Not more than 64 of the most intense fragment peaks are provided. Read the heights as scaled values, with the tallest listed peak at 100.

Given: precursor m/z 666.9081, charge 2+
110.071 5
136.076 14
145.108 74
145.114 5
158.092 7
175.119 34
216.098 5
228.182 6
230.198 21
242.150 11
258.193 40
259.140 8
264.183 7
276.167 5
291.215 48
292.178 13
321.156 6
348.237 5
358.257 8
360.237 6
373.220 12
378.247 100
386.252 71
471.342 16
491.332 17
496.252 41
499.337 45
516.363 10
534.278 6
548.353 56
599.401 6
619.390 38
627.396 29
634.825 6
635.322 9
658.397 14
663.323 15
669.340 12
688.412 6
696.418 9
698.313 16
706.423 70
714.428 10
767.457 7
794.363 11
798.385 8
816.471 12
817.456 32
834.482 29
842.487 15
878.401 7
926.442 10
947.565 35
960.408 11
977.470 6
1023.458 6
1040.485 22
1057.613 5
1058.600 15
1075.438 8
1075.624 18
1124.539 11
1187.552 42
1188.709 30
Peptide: [iTRAQ4plex]-LQLQSAGISK[iTRAQ4plex]
Posterior probability: 99%
Molecular formula: C53[13C]6H105N15[15N]2O17
Monoisotopic mass: 1331.8016 Da
Precursor mass error: +0.0 ppm
Matched intensity: 68%
Bond coverage: 9 of 9
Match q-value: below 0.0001
Species: Mus musculus
Neutral mass: 1331.802 Da
Explained peaks: y2 = 378.247 | tag ion = 145.108 | b2 = 386.252 | y6 = 706.423 | y4 = 548.353 | y1 = 291.215 | b3 = 499.337 | b1 = 258.193 | y5 = 619.390 | y8 = 947.565 | y7-NH3 = 817.456 | b4 = 627.396 | y7 = 834.482 | a1 = 230.198 | y9 = 1075.624 | y3 = 491.332 | a3 = 471.342 | y9-NH3 = 1058.600 | b7 = 842.487 | precursor-NH3 2+ = 658.397 | y7-H2O = 816.471 | int. QL = 242.150 | b5 = 714.428 | b5-H2O = 696.418 | a2 = 358.257 | b6-H2O = 767.457 | a4 = 599.401 | y6-H2O = 688.412 | y2-H2O = 360.237 | int. QS = 216.098 | y9-H2O = 1057.613

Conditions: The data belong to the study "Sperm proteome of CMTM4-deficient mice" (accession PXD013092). Derived from Mus musculus. Proteins were cut into peptides with trypsin. The mass spectrometer was Q Exactive.